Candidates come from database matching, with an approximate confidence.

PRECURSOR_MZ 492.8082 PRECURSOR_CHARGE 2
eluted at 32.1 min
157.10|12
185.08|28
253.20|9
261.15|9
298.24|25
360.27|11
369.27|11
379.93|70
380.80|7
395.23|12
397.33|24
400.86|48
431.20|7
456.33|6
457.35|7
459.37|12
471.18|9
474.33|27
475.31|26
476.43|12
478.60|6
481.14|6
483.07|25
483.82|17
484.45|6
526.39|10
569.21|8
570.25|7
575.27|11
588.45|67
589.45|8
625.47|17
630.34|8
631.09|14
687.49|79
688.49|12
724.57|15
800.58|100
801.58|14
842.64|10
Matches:
1. ALLVQ[Deamidated]VVNK, 0.99
Mods: deamidation on Q5; Elemental formula: C45H81N11O13; Calculated mass: 983.6015 Da; Share of listed intensity explained: 63%; Cleavages seen: 7 of 8; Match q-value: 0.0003; From protein: CCAAT/enhancer-binding protein zeta (CEBPZ, Q03701); Protein positions: 382-390; Neutral mass: 983.602 Da
Annotation: 157.10 (a(2)) | 185.08 (b(2)) | 261.15 (y(2)) | 298.24 (b(3)) | 360.27 (y(3)) | 397.33 (b(4)) | 400.86 (y(7)^2) | 457.35 (y(8)^2) | 459.37 (y(4)) | 483.82 (precursor-H2O^2) | 526.39 (b(5)) | 588.45 (y(5)) | 589.45 (y(5) isotope) | 625.47 (b(6)) | 687.49 (y(6)) | 688.49 (y(6) isotope) | 724.57 (b(7)) | 800.58 (y(7)) | 801.58 (y(7) isotope)

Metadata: Taxon: Homo sapiens. Sample details: strain: HEK293T; material: cells; treatment: bait: MALAT1-targeting guide RNA; method: CARPID proximity labelling, LC-MS/MS. The digestion used trypsin. Expect fragment mass errors of up to 0.5 m/z.